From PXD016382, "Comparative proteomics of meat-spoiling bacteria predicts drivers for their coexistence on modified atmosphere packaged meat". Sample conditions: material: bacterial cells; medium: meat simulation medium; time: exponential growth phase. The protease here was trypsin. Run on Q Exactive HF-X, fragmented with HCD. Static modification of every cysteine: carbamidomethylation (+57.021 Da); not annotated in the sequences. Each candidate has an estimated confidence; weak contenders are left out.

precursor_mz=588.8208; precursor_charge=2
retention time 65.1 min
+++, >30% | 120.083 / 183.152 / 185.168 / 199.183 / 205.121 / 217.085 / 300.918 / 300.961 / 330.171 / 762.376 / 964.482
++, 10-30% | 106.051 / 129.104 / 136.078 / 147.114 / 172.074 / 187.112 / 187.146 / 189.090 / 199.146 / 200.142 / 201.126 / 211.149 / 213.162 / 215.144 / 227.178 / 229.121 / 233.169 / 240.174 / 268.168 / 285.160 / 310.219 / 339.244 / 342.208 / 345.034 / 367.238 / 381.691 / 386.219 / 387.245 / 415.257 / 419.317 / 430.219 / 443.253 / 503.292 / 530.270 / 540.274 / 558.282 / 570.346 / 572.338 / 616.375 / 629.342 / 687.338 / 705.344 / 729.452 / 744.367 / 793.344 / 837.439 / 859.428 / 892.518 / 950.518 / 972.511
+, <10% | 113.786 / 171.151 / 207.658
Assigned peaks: 106.05 is y1 | 205.12 is y2 | 415.26 is y4 | 217.09 is b2 | 330.17 is b3 | 443.25 is b4 | 558.28 is b5 | 705.34 is b6 | 762.38 is b7 | 859.43 is b8 | 972.51 is b9 | 187.11 is y2-H2O | 540.27 is b5-H2O | 687.34 is b6-H2O | 744.37 is b7-H2O | 189.09 is a2 | 268.17 is internal GPI | 342.21 is internal DLL | 367.24 is internal GPIV | 120.08 is imm(F)
ID: TDLLDFGPIVS
P(correct): 99%
Competing matches: none close
Mods: none | Formula: C54H85N11O18 | Precursor error: +16.7 ppm | Backbone bonds with an ion: 9 of 10 | Source protein: FeS cluster biogenesis domain-containing protein (BTBSAS_10157, A0A1D2K8N2) | Location: 87-97 | Observed mass: 1175.627 Da | Order not shown by the fragments: T1-D2